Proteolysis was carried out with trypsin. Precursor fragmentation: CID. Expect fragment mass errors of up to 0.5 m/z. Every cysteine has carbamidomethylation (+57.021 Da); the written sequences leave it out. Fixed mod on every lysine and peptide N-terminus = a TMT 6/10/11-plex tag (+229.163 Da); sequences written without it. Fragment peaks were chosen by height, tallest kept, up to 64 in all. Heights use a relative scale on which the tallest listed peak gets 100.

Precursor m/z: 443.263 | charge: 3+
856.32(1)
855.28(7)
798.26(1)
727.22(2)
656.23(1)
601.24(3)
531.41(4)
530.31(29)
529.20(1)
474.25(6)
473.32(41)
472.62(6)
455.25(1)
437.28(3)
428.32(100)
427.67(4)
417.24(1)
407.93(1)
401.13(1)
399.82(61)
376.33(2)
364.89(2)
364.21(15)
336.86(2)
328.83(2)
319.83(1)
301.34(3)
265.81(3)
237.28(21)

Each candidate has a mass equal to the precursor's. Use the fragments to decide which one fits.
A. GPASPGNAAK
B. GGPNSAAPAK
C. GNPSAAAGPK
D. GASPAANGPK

C

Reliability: 0.99
What each peak is: 473.32 -> y2 +PK, 237.28 -> y2 2+, 530.31 -> y3 +G, 265.81 -> y3 2+, 601.24 -> y4 +A, 301.34 -> y4 2+, 656.23 -> b5, 364.21 -> b6 2+ +A, 399.82 -> b7 2+ +A, 855.28 -> b8 +G, 428.32 -> b8 2+, 437.28 -> prec-H2O 3+, 474.25 -> y2 iso1, 531.41 -> y3 iso1, 856.32 -> b8 iso1